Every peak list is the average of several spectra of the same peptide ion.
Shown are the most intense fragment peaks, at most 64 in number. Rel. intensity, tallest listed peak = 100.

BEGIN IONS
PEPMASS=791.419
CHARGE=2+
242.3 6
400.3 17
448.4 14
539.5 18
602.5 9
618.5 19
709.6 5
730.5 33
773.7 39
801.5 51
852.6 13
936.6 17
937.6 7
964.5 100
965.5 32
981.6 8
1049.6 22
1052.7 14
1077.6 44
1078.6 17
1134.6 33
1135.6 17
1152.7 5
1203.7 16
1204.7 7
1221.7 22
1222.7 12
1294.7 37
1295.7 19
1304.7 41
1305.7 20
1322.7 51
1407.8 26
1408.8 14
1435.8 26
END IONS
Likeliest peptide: MREIAEAYLGSTIK
Match confidence: 0.99
PTMs: none; Explained intensity: 89%
Peak annotations: 964.5 is b8; 1322.7 is b12; 801.5 is b7; 1077.6 is b9; 1304.7 is b12-H2O; 1294.7 is y12; 730.5 is b6; 1134.6 is b10; 965.5 is b8 iso1; 1407.8 is a13; 1435.8 is b13; 1049.6 is a9; 1221.7 is b11; 618.5 is y6; 1295.7 is y12 iso1; 539.5 is b9^2+; 936.6 is a8; 1078.6 is b9 iso1; 1135.6 is b10 iso1; 400.3 is b3-NH3; 1203.7 is b11-H2O; 1052.7 is y10; 448.4 is y4; 852.6 is y8; 1222.7 is b11 iso1; 602.5 is b11-H2O^2+; 981.6 is y9; 242.3 is y2-H2O; 709.6 is b13-H2O^2+

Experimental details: The sample was sourced from Zea mays. Fragmentation mode: HCD. MS2 resolution: low (0.5 m/z tolerance).